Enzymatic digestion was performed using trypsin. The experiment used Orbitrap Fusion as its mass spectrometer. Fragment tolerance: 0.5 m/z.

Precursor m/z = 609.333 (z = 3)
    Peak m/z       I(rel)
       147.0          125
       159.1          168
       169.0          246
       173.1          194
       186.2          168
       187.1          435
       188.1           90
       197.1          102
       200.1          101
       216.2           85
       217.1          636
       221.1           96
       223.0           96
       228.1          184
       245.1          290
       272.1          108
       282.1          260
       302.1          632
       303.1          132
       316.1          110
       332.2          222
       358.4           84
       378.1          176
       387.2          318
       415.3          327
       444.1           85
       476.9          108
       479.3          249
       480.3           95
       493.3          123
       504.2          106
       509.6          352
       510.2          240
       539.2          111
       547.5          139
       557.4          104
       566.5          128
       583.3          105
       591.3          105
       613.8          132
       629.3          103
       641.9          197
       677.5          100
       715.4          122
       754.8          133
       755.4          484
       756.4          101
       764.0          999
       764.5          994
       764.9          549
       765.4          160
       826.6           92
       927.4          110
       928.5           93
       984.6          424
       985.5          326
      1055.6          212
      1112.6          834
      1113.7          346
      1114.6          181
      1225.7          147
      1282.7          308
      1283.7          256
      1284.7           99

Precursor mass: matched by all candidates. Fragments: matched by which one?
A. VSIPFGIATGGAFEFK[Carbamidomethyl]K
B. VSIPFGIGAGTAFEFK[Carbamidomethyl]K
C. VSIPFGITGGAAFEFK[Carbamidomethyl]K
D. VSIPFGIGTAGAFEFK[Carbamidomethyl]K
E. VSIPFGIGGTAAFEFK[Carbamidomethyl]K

The answer is B, VSIPFGIGAGTAFEFK[Carbamidomethyl]K. Totals of matched b and y ions: 14 for A, 17 for B, 14 for C, 15 for D and 15 for E.

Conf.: probable, 85%
Peak identities: 147.0 (y1), 332.2 (y2), 479.3 (y3), 755.4 (y5), 826.6 (y6), 927.4 (y7), 984.6 (y8), 1055.6 (y9), 1112.6 (y10), 1225.7 (y11), 613.8 (y11^2), 1282.7 (y12), 641.9 (y12^2), 715.4 (y13^2), 764.0 (y14^2), 509.6 (y14^3), 187.1 (b2), 591.3 (y4-NH3), 169.0 (b2-H2O), 282.1 (b3-H2O), 583.3 (b6-H2O), 159.1 (a2), 272.1 (a3), 480.3 (y3 isotope), 756.4 (y5 isotope), 985.5 (y8 isotope), 1113.7 (y10 isotope), 1283.7 (y12 isotope)